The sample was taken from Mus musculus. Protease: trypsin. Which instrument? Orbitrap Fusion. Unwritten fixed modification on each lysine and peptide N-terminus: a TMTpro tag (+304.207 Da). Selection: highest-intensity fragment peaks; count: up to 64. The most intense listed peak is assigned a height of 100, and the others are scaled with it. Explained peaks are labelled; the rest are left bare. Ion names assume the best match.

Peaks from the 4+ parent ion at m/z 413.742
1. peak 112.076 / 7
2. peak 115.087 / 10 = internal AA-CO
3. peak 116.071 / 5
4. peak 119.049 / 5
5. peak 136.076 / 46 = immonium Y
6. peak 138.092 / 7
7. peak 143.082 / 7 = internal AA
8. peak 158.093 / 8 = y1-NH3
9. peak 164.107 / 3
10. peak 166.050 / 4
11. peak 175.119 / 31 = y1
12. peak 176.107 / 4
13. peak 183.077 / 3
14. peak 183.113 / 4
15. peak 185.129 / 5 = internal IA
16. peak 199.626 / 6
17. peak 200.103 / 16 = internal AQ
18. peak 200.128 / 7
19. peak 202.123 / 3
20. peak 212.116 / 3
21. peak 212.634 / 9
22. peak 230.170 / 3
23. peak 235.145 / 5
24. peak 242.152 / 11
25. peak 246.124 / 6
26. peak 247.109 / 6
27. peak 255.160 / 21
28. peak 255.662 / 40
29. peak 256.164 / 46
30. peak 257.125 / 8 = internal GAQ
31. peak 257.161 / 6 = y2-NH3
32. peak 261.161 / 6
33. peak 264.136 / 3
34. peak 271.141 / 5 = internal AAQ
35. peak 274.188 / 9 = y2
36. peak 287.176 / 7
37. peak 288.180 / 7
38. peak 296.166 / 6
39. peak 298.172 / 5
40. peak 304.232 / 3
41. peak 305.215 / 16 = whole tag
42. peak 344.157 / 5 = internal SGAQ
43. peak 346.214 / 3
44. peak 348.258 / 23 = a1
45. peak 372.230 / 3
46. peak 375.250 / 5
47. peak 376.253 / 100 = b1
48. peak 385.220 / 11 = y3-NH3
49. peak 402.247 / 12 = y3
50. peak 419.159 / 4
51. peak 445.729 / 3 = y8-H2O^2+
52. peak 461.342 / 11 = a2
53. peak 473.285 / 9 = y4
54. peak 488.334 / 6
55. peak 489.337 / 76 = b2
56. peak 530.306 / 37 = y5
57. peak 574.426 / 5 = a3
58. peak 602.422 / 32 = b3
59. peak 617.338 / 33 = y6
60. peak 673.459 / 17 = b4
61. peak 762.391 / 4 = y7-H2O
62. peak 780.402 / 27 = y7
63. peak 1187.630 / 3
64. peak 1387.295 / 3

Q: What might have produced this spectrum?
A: ALIAAQYSGAQVR - secure, 99%

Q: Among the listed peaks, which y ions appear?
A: y1, y2, y3, y4, y5, y6 and y7.